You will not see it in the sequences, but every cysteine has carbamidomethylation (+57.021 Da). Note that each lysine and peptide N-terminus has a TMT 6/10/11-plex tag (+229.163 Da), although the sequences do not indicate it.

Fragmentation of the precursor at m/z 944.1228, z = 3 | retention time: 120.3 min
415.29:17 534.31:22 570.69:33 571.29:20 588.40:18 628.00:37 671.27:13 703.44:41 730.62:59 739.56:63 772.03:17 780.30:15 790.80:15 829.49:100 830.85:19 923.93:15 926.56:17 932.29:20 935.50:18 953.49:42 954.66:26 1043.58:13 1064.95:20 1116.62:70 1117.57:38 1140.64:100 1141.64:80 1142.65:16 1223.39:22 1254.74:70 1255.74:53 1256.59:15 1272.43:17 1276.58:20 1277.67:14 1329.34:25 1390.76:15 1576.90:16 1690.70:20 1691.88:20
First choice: NMIDSYYCNSVNPVDGTHFVLR
Match probability: 0.99
Molecular formula: C121[13C]4H189N32[15N]O38S2
Monoisotopic mass: 2829.3417 Da
Error: +1.7 ppm
Matched intensity: 78%
Cleavages seen: 14 of 21
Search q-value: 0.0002
Protein: Phosphoenolpyruvate synthase (PAPYR_4455, A0ABQ8UQ76)
Position in protein: 127-148
Organism: Paratrimastix pyriformis
Observed mass: 2829.347 Da
What each peak is: y7^2+ 415.29, y4 534.31, y10^2+ 570.69, b3 588.40, y11^2+ 628.00, y5 671.27, b4 703.44, b10^2+ 739.56, y7 829.49, y8-H2O 926.56, b6 953.49, b6 iso1 954.66, y9 1043.58, y18^2+ 1064.95, b7 1116.62, b7 iso1 1117.57, y10 1140.64, y10 iso1 1141.64, y11 1254.74, y11 iso1 1255.74, b20^2+ 1272.43, b8 1276.58, b8 iso1 1277.67, b9 1390.76, b11 1576.90, b12 1690.70, b12 iso1 1691.88

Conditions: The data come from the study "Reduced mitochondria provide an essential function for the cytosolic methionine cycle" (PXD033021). This one is from Paratrimastix pyriformis. Conditions of this sample: material: cells; tmt channels: differential centrifugation subcellular fractions (LOPIT). The proteins had been digested by trypsin. Which instrument and fragmentation? Orbitrap Fusion and CID. The fragment scans are low resolution (about ±0.5 m/z).